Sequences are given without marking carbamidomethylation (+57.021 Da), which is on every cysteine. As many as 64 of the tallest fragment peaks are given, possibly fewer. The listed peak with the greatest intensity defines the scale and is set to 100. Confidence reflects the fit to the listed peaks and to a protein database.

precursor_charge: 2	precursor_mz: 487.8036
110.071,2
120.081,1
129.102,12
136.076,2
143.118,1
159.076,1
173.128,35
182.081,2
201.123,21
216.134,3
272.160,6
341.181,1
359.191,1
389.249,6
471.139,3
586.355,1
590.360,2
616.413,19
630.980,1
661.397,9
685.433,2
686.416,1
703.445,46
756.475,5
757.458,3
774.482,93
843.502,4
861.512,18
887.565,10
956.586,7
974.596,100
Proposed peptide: SLASKVTRL - 0.98
Mods: none | Elemental formula: C42H79N13O13 | Matched intensity: 86% | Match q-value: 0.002 | From protein: BET1-like protein (BET1L, Q9NYM9) | Measured neutral mass: 973.593 Da | Order taken from the database: K5-V6, T7-R8
Fragment matches:
110.071,2 (n/a)
120.081,1 (n/a)
129.102,12 (n/a)
136.076,2 (n/a)
143.118,1 (n/a)
159.076,1 (internal-AS)
173.128,35 (a2)
182.081,2 (n/a)
201.123,21 (b2)
216.134,3 (internal-SK)
272.160,6 (b3)
341.181,1 (b4-H2O)
359.191,1 (b4)
389.249,6 (y3)
471.139,3 (n/a)
586.355,1 (b6)
590.360,2 (n/a)
616.413,19 (y5)
630.980,1 (n/a)
661.397,9 (n/a)
685.433,2 (y6-H2O)
686.416,1 (y6-NH3)
703.445,46 (y6)
756.475,5 (y7-H2O)
757.458,3 (y7-NH3)
774.482,93 (y7)
843.502,4 (b8)
861.512,18 (n/a)
887.565,10 (y8)
956.586,7 (n/a)
974.596,100 (precursor)

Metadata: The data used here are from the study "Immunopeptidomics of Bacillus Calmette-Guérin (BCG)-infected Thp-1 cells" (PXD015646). A protease was not used on the sample before the peptides were measured. Spectrometer: Orbitrap Fusion Lumos.